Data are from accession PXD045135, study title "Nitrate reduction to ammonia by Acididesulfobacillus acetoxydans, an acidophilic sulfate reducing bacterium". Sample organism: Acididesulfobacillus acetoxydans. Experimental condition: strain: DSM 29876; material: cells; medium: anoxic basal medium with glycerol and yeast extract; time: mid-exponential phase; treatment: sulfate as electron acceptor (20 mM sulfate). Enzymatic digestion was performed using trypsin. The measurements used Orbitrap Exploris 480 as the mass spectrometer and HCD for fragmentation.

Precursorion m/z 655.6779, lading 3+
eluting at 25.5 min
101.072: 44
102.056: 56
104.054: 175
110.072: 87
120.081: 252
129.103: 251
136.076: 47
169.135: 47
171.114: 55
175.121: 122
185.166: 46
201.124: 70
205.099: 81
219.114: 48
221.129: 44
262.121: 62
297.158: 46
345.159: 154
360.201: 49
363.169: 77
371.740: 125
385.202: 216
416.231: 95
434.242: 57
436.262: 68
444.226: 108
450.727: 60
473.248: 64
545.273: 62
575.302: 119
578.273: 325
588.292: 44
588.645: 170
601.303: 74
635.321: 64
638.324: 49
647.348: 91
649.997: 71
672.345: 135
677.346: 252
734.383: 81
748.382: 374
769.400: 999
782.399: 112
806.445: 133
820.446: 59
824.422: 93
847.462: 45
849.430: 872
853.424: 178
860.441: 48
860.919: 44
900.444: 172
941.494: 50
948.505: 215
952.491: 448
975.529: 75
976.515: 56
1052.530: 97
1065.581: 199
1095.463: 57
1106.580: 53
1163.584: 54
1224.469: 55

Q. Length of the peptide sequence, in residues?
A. 18 amino acid residues.

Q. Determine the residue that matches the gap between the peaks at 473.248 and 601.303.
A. Here the gap is 128.055, a match for glutamine (Q) with its residue mass of 128.059.

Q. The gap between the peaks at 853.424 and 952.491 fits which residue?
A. Measured gap 99.067 versus residue mass 99.068: a match to valine (V).

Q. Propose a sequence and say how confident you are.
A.
1. AFPEHSLAVIMPAQSNPR: firm, 99%

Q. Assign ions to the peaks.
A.
  101.072 imm(Q)
  102.056 imm(E)
  104.054 imm(M)
  110.072 imm(H)
  120.081 imm(F)
  175.121 y_1
  219.114 b_2
  297.158 int PAQ
  385.202 y_7 2+
  450.727 y_8 2+
  473.248 y_4
  601.303 y_5
  635.321 int PEHSLA
  638.324 b_12-H2O 2+
  647.348 b_12 2+
  649.997 p-NH3 3+
  672.345 y_6
  769.400 y_7
  782.399 b_7
  853.424 b_8
  900.444 y_8
  952.491 b_9
  1065.581 b_10
Apparently also in the isolation window: FGGTVTAVSMGGAR (2+), giving b_2 205.099, b_3 262.121, y_4 360.201, b_4 363.169, y_6 578.273, y_7 677.346, y_8 748.382, y_9 849.430, y_13 1163.584